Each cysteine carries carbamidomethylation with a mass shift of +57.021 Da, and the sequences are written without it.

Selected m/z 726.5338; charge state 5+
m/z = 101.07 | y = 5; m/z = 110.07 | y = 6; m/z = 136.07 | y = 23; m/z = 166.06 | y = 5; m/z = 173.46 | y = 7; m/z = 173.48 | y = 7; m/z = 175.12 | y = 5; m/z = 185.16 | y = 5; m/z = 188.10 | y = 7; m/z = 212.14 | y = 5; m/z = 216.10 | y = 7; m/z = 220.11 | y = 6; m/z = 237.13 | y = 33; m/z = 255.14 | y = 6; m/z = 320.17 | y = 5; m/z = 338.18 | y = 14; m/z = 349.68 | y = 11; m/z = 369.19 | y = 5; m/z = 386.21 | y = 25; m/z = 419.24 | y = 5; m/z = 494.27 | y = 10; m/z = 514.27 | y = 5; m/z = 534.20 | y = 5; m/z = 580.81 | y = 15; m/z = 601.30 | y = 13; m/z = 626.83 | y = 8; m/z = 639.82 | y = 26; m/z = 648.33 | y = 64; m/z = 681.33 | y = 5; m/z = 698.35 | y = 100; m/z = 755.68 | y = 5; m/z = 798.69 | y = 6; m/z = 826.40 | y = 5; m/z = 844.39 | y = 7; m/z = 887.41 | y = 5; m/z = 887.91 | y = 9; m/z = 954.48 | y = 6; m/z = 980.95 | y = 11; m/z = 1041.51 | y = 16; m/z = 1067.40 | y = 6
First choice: VHTVGPTGPDSPDAHGQHVEYTEYNNQPSQPNR
Match probability: 0.90
Modified residues: none
Chemical formula: C154H226N48O55
Explained intensity: 56%
Bonds covered: 9 of 32
Taxon: Labeo rohita
Order taken from the database: V1-H2, V4-G5, P6-N26, P31-N32
Ion assignments:
Imm-Q: 101.07
Imm-H: 110.07
Imm-Y: 136.07
y1: 175.12
int SQ-CO: 188.10
int SQ: 216.10
b2: 237.13
b3-H2O: 320.17
b3: 338.18
y6 2+: 349.68
y3-NH3: 369.19
y3: 386.21
b4-H2O: 419.24
b5: 494.27
y4: 514.27
y5: 601.30
y6-NH3: 681.33
y6: 698.35
y7: 826.40

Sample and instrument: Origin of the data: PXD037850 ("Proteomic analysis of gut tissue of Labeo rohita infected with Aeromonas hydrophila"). organism=Labeo rohita. Experimental condition: material: intestine tissue; treatment: vehicle (PBS injection); time: 48 hours post infection. Digestion: trypsin. Recorded with HCD fragmentation (instrument: Orbitrap Fusion).